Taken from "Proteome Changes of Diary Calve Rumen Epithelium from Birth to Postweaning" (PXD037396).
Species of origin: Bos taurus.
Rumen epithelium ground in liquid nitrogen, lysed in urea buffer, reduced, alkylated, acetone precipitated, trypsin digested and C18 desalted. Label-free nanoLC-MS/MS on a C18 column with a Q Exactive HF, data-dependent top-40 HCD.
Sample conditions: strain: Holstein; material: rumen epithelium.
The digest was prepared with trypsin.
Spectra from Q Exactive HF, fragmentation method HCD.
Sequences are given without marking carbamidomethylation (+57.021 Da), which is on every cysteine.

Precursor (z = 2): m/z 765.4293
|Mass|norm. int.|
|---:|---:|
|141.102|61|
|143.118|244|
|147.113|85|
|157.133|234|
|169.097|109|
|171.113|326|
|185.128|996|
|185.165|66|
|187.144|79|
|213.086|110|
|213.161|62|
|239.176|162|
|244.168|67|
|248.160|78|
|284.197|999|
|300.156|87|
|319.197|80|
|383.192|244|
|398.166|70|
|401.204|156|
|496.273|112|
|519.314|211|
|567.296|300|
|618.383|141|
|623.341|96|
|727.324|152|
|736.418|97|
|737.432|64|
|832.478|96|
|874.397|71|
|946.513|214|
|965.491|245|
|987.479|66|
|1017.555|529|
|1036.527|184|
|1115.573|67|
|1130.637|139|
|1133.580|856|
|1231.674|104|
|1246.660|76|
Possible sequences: {"ALVLPAGGDLTDFLK": "confident, 99%"}
PTMs: none | Molecular formula: C71H116N16O21 | Calculated mass: 1528.8501 Da | Intensity explained: 57% | Bond coverage: 8 of 14 | Protein's organism: Bos taurus | Observed mass: 1528.844 Da | Peptide ends: one end was not made by the enzyme | Residues the ladder does not order: A1-L2, G7-D9, T11-L14
Annotated peaks:
int(PA-CO)	141.102
y1	147.113
a2	157.133
int(PA)	169.097
b2	185.128
int(LV-CO)	185.165
int(LV)	213.161
b3	284.197
int(PAGGD)	398.166
y11++	567.296
y5	623.341
y6	736.418
y9	965.491
y10	1036.527
y11-H2O	1115.573
y11	1133.580
y12	1246.660